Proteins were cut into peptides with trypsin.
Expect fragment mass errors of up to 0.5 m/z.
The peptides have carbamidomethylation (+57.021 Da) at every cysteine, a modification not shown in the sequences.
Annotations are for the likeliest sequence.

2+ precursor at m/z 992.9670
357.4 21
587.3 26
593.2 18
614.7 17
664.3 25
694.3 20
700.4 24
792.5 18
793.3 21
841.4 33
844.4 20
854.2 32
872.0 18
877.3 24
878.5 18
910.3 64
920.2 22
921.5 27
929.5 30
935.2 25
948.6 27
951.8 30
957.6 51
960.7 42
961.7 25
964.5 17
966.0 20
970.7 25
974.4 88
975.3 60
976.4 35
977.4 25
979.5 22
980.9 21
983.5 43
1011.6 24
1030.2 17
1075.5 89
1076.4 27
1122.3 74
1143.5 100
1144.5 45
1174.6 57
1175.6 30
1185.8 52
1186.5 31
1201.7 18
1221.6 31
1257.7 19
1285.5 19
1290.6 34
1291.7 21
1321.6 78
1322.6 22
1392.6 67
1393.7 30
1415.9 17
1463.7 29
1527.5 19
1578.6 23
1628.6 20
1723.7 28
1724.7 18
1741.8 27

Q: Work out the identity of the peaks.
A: [(587.3, "y5"), (700.4, "y6 +L"), (960.7, "y8 +M[+15.9949]I"), (1075.5, "y9 +D"), (1174.6, "y10 +V"), (1321.6, "y11 +M[+15.9949]"), (1392.6, "y12 +A"), (1463.7, "y13 +A"), (1578.6, "y14 +D"), (854.2, "y15^2+ +Q"), (593.2, "b5"), (664.3, "b6 +A"), (910.3, "b8 +M[+15.9949]V"), (1285.5, "b11 +DM[+15.9949]I"), (1527.5, "b13 +LE"), (1628.6, "b14 +T"), (1741.8, "b15 +L"), (793.3, "b7-H2O"), (1723.7, "b15-H2O"), (983.5, "p-H2O^2+"), (961.7, "y8 M+1"), (1076.4, "y9 M+1"), (1175.6, "y10 M+1"), (1322.6, "y11 M+1"), (1393.7, "y12 M+1")]

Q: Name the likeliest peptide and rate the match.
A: DYQDAAM[+15.9949]VDM[+15.9949]ILETLPK, very high

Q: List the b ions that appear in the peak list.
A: b5, b6, b8, b11, b13, b14 and b15.